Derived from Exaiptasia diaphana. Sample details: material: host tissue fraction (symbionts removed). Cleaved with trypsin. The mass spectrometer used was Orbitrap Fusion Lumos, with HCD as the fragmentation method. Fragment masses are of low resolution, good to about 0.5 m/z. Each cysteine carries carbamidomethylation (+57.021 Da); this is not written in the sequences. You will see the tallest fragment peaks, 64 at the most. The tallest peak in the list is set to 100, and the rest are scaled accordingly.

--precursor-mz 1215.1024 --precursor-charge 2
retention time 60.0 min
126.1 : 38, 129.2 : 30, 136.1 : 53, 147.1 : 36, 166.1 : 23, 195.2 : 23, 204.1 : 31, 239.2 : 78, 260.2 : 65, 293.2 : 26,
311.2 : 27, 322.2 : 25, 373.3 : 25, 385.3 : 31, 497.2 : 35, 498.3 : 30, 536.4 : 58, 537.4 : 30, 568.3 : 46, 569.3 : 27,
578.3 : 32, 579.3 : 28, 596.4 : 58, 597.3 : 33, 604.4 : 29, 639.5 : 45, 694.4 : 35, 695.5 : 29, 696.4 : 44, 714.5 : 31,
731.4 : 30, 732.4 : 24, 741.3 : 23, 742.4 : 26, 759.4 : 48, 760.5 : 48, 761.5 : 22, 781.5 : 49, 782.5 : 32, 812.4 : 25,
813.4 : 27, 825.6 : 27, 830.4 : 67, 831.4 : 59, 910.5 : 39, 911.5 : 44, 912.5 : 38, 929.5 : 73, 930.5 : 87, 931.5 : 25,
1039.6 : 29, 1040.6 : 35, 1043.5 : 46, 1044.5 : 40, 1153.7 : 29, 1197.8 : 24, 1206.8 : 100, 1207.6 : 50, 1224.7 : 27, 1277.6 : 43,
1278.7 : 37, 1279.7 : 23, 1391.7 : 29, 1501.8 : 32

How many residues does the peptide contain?
22 amino acid residues.

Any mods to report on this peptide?
No, none.

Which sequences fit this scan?
HTGSNVYAVNYALEESGTYILK
Assignment confidence: confident, 99%
Runners-up: none in contention

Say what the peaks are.
239.2,b2
929.5,b9
830.4,b8
260.2,y2
536.4,y4
596.4,b6
136.1,immonium Y
781.5,y7
760.5,b14²⁺
759.4,b7
568.3,a6
1043.5,b10
639.5,b12²⁺
911.5,b9-H2O
1277.6,b12
910.5,y8
1278.7,b12 iso1
147.1,y1
497.2,b5
694.4,y6
782.5,y7 iso1
578.3,b6-H2O
129.2,y1-H2O
731.4,a7
1039.6,y9
813.4,b8-NH3
742.4,b7-NH3
812.4,b8-H2O
373.3,y3
741.3,b7-H2O